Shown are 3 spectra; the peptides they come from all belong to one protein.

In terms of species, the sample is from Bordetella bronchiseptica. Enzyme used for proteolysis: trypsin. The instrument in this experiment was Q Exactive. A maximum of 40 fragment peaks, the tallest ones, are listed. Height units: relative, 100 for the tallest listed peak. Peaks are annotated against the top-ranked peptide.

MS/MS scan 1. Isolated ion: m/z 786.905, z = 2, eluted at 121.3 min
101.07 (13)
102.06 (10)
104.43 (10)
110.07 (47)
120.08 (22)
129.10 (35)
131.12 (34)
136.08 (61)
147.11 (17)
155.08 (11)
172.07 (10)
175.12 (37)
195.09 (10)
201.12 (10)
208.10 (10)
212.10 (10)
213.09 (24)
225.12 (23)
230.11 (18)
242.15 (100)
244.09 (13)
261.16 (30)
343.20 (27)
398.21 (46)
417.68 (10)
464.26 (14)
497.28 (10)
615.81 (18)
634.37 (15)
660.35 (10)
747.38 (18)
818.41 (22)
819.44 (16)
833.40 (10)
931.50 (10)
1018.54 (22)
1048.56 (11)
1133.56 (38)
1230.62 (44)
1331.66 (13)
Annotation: {"101.07": "imm. Q", "110.07": "imm. H", "129.10": "y1-H2O", "136.08": "imm. Y", "147.11": "y1", "195.09": "internal HG", "201.12": "internal SL", "212.10": "internal QT-H2O", "213.09": "internal PN[+0.9840]", "225.12": "b2-NH3", "230.11": "internal QT", "242.15": "b2", "261.16": "y3", "343.20": "b3", "398.21": "y4", "497.28": "y5", "615.81": "y12²⁺", "747.38": "y7", "818.41": "y8", "931.50": "y9", "1018.54": "y10", "1133.56": "y11", "1230.62": "y12", "1331.66": "y13"}
Leading candidate: IQTPN[+0.9840]SLASYVHGGK
Conf.: high, 99%
Other possibilities: -

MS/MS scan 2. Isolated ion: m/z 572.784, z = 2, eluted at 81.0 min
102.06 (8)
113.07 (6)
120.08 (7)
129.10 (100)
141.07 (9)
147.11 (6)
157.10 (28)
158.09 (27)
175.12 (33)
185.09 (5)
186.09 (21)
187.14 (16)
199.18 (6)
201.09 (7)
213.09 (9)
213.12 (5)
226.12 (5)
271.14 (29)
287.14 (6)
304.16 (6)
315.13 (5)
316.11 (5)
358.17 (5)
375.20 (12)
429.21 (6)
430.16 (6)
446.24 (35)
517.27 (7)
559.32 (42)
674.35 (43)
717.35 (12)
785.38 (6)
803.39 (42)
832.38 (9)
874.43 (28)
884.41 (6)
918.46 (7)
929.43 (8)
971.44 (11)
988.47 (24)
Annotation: {"102.06": "imm. E", "129.10": "a2", "157.10": "b2", "158.09": "y1-NH3", "175.12": "y1", "186.09": "internal NA", "201.09": "internal AE", "271.14": "b3", "287.14": "y2-NH3", "304.16": "y2", "315.13": "internal NAE", "316.11": "internal AED", "358.17": "y3-NH3", "375.20": "y3", "429.21": "y4-NH3", "430.16": "internal NAED", "446.24": "y4", "559.32": "y5", "674.35": "y6", "785.38": "y7-H2O", "803.39": "y7", "874.43": "y8", "971.44": "y9-NH3", "988.47": "y9"}
Leading candidate: GVNAEDIAAER
Conf.: high, 99%
Other possibilities: -

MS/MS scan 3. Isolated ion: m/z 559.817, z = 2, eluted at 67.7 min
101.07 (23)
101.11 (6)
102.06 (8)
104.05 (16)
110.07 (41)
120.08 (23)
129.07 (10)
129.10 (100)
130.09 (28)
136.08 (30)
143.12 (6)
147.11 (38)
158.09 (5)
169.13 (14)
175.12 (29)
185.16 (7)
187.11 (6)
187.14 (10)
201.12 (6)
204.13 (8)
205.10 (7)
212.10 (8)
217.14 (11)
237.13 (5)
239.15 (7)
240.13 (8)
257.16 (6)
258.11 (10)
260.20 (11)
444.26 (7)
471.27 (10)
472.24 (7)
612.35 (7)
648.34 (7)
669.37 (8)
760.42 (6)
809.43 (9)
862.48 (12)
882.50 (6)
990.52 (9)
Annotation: {"101.07": "imm. Q", "101.11": "a1", "102.06": "imm. E", "104.05": "imm. M", "129.10": "y1-H2O", "130.09": "y1-NH3", "147.11": "y1", "239.15": "b2-H2O", "240.13": "b2-NH3", "257.16": "b2", "260.20": "y2", "472.24": "internal QTIE", "648.34": "y5", "862.48": "y7", "990.52": "y8"}
Leading candidate: KQTIEQMLK
Conf.: high, 99%
Other possibilities: -

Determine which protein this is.
Elongation factor Ts (tsf, Q7WJ93).

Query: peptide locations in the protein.
IQTPNSLASYVHGGK (146-160), GVNAEDIAAER (193-203), KQTIEQMLK (247-255).

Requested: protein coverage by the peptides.
Coverage = 35/292 residues = 12%.